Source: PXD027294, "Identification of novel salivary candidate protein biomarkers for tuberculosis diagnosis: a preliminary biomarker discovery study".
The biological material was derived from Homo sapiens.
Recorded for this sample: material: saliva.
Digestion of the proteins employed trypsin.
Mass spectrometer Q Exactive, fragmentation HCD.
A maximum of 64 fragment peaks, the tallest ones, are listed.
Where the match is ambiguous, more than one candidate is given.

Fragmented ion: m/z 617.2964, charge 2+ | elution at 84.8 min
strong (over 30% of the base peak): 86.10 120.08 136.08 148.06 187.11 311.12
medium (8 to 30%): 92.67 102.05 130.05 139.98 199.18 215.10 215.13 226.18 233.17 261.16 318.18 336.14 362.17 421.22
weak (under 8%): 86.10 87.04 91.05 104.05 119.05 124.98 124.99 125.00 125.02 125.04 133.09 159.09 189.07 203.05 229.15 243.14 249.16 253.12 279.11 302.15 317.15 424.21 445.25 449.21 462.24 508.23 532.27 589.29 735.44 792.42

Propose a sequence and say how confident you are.
DVFLGMFLYE
Assignment confidence: 99%

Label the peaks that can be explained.
y1 +E	148.06
y2 +Y	311.12
b2 +DV	215.10
b3 +F	362.17
b5 +LG	532.27
y1-H2O	130.05
a2	187.11
GM internal	189.07
FL-CO internal	233.17
FL internal	261.16
MF internal	279.11
LGM internal	302.15
FLG internal	318.18
GMF internal	336.14
Imm-L/I	86.10
Imm-E	102.05
Imm-M	104.05
Imm-F	120.08
Imm-Y	136.08

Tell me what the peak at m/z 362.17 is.
Ion b3 is the peak at m/z 362.17: the first 3 residues (DVF), charge 1+.

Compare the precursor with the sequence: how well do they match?
A theoretical m/z of 617.2967 puts the error at -0.4 ppm.

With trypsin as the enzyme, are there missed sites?
No site was missed.